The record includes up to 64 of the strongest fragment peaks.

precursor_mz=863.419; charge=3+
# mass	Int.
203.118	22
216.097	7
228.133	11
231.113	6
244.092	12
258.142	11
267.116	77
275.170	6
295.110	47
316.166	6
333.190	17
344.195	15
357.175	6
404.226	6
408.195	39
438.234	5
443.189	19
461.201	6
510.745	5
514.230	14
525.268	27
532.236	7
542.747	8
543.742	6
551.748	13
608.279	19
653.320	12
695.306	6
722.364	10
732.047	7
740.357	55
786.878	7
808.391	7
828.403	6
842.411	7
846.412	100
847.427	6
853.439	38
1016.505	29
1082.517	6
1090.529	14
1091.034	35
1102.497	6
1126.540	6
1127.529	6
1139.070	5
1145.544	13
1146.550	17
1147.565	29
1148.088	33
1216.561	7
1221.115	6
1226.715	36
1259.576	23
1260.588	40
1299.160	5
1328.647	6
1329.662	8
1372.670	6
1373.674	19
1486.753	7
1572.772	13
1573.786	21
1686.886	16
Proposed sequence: M[Oxidation]FLGDNAHLSIIN[Deamidated]EYLSQSYQK
Conf.: strong, 90%
Modifications: oxidation on M1 and deamidation on N13; Cleavages seen: 16 of 21; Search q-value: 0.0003; Protein match: Ras GTPase-activating-like protein IQGAP1 (IQGAP1, P46940); Residues: 1240-1261; Measured neutral mass: 2587.235 Da
Fragment annotation:
216.10  int. SQ
231.11  b2-CH4SO
258.14  y2-NH3
267.12  a2
275.17  y2
295.11  b2
344.20  b3-CH4SO
408.20  b3
438.23  y3
443.19  b8-NH3++
525.27  y4
542.75  b10-H2O++
551.75  b10++
653.32  y5
722.36  b13++
740.36  y6
786.88  b14++
853.44  y7
1016.51  y8
1082.52  y19-NH3++
1091.03  y19++
1102.50  b10
1127.53  y9-H2O
1139.07  y20-NH3++
1145.54  y9
1146.55  y9 13C
1147.57  y20++
1221.12  y21++
1260.59  y10
1328.65  b12
1373.67  y11
1486.75  y12
1573.79  y13
1686.89  y14

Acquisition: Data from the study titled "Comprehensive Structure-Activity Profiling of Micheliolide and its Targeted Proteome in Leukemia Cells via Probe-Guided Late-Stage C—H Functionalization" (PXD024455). Sample source (organism): Homo sapiens. Experimental condition: strain: M9-ENL1; material: cell lysate; extract: neutravidin pull-down with biotinylated micheliolide probe. Protease: trypsin. Measured on Q Exactive Plus (HCD).